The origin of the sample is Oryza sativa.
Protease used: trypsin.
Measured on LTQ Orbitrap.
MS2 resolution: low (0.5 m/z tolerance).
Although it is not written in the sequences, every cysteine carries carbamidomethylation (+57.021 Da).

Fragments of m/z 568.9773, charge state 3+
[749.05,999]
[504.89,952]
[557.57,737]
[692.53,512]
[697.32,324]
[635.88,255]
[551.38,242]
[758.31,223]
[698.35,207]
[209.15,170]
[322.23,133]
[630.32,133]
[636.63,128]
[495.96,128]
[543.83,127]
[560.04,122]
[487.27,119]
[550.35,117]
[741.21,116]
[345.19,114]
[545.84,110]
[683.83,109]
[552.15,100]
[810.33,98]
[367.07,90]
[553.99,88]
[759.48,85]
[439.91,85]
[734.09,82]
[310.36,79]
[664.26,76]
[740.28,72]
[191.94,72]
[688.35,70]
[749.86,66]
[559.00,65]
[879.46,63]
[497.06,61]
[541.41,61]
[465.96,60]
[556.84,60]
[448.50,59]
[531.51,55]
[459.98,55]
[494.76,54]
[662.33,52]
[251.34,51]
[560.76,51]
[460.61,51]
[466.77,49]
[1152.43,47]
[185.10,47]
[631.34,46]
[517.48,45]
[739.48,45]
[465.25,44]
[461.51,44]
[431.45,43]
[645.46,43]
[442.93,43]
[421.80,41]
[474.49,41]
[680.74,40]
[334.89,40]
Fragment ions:
* 345.19 = y3
* 630.32 = y6
* 758.31 = y7
* 504.89 = y9++
* 635.88 = y11++
* 692.53 = y12++
* 749.05 = y13++
* 209.15 = b2
* 322.23 = b3
* 697.32 = b6
* 810.33 = b7
* 474.49 = b8++
* 680.74 = b12++
* 495.96 = y9-H2O++
* 683.83 = y12-NH3++ or y12-H2O++
* 631.34 = y6 13C
* 759.48 = y7 13C
Rank 1: AHLLFDLHQAVDGLR
Match probability: 0.99
Mods: none
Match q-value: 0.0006
Precursor neutral mass: 1703.910 Da